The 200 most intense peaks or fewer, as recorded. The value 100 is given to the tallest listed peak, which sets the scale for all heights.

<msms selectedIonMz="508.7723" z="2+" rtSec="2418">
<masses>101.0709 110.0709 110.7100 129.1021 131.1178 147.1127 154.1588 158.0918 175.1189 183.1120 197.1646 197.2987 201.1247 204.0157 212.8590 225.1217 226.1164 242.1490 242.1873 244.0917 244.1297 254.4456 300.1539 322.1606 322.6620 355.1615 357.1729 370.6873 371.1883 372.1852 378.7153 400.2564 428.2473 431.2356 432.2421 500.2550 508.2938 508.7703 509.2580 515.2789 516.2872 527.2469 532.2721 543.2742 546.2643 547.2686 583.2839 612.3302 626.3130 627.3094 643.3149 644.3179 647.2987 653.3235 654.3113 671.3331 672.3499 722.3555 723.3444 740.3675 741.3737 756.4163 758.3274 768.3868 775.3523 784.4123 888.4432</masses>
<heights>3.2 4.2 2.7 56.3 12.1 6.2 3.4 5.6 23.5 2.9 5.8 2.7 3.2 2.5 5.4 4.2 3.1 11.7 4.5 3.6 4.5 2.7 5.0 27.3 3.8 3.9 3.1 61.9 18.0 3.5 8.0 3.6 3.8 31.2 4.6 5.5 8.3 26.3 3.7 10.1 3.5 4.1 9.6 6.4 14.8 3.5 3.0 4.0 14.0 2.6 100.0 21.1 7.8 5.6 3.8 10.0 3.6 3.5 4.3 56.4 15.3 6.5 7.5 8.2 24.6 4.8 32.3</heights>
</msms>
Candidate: KLQDEIDR
Reliability: confident
Modified residues: none
Molecular formula: C42H73N13O16
Calculated monoisotopic mass: 1015.5298 Da
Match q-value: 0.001
Neutral mass: 1015.530 Da
Order not fixed by the main ion series: E5-D7
Assignments: 101.0709 immonium Q, 158.0918 y1-NH3, 175.1189 y1, 242.1873 b2, 500.2550 precursor-NH3++, 508.7703 precursor++, 532.2721 y4, 647.2987 y5, 758.3274 y6-NH3, 775.3523 y6, 888.4432 y7

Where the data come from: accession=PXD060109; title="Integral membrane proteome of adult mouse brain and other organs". Material from Mus musculus was analysed. Sample conditions: genotype: wild type; material: intestine; extract: integral membrane fraction (carbonate-extracted); time: adult. Proteins were cut into peptides with trypsin.